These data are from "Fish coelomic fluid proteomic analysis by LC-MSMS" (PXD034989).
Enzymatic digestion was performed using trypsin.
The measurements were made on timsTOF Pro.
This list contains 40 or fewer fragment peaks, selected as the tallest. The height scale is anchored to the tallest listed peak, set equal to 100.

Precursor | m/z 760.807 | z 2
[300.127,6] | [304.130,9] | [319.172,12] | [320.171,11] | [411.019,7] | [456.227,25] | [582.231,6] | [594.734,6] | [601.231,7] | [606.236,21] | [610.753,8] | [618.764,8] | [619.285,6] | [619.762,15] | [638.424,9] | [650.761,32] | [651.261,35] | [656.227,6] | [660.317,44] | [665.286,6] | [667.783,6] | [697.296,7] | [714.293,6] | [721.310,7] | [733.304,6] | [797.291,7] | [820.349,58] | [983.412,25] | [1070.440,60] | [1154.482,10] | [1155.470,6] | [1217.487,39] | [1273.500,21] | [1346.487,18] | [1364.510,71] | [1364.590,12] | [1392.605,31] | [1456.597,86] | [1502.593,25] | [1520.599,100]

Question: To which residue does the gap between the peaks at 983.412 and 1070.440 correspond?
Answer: Subtraction gives 87.028, which matches the residue mass of serine (S) (87.032).

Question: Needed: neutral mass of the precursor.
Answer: The m/z less the proton mass (1.00728), all multiplied by 2, is 1519.599 Da.

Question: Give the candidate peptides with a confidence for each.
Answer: GVM[+15.9949]M[+15.9949]SYC[+57.0215]GFHSGR
Estimated probability: 99%
Other candidates: none

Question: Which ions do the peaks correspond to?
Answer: b3 (304.130), y3 (319.172), y4 (456.227), y6 (660.317), b7-CH4SO (797.291), y7 (820.349), y8 (983.412), y9 (1070.440), y10 (1217.487), b12 (1346.487), y11 (1364.510), prec (1520.599)